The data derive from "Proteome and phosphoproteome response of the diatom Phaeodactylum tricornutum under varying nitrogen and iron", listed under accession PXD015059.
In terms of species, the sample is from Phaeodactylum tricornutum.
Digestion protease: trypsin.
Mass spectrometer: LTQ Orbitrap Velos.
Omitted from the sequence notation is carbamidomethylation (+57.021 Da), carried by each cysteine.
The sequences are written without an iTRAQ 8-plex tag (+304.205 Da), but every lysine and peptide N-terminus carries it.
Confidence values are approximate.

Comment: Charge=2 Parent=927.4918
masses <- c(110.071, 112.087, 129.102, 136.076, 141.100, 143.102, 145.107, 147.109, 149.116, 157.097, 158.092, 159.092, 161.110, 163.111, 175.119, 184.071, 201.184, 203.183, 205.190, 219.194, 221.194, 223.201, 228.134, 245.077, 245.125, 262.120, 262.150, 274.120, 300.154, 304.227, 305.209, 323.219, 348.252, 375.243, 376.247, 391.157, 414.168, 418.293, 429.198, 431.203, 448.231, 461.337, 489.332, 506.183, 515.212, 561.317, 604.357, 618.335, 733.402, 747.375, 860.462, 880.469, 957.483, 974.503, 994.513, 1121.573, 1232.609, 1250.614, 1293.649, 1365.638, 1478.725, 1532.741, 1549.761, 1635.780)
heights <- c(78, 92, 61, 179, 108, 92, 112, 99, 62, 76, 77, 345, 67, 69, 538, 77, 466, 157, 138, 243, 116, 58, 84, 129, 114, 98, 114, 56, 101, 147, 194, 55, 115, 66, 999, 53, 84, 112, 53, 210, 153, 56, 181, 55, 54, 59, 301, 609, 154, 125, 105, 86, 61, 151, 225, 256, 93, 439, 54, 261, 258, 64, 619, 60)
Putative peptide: AIDEFNLEGIWSR 99%
Mods: only the fixed ones
Calculated mass: 1852.9626 Da
Share of listed intensity explained: 63%
Species: Phaeodactylum tricornutum
Neutral mass: 1852.969 Da
Residues whose order the peaks leave open: none
Peak identities:
376.247  b1
618.335  y5
175.119  y1
1250.614  y10
159.092  imm(W)
604.357  b3
1365.638  y11
1478.725  y12
1121.573  y9
994.513  b6
431.203  y3-NH3
489.332  b2
733.402  b4
448.231  y3
974.503  y8
245.077  internal-DE
747.375  y6
348.252  a1
245.125  y2-NH3
262.150  y2
860.462  y7
300.154  internal-LEG
262.120  internal-FN
1232.609  y10-H2O
112.087  imm(R-NH3)
880.469  b5
228.134  internal-NL
158.092  y1-NH3
957.483  y8-NH3
561.317  y4
461.337  a2
274.120  internal-WS
1293.649  b9